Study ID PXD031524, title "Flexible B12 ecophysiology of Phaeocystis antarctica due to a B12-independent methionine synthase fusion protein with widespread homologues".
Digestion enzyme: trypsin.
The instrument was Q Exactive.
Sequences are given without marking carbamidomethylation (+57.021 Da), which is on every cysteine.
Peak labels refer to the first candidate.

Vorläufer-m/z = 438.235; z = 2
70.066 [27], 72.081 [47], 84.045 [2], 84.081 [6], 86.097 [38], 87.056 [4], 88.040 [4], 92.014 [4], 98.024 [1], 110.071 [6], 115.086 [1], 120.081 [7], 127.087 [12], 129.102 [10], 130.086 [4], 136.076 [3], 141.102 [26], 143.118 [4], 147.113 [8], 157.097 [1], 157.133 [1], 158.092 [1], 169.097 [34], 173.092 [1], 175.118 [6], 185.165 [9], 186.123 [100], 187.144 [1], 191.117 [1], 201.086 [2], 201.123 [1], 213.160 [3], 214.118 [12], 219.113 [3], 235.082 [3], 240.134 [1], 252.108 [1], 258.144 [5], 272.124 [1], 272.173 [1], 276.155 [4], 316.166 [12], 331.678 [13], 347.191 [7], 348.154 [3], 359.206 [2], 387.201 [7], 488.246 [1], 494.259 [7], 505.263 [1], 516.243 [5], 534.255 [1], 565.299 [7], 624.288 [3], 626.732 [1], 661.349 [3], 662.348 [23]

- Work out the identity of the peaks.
  147.113: y1 +K; 276.155: y2 +E; 347.191: y3 +A; 494.259: y4 +F; 565.299: y5 +A; 662.348: y6 +P; 331.678: y6^2; 214.118: b2 +NV; 129.102: y1-H2O; 130.086: y1-NH3; 258.144: y2-H2O; 87.056: a1; 186.123: a2; 141.102: PA-CO internal; 169.097: PA internal; 173.092: AE-CO internal; 191.117: AF-CO internal; 201.086: AE internal; 219.113: AF internal; 316.166: PAF internal; 348.154: FAE internal; 387.201: PAFA internal; 516.243: PAFAE internal; 70.066: imm P; 72.081: imm V; 84.045: imm E-H2O; 84.081: imm K-NH3; 120.081: imm F

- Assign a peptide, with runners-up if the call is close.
  NVPAFAEK - near certain

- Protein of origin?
  Phosphoglycerate kinase (PANT1444_LOCUS16923, A0A7S0F4H3), residues 164 to 171.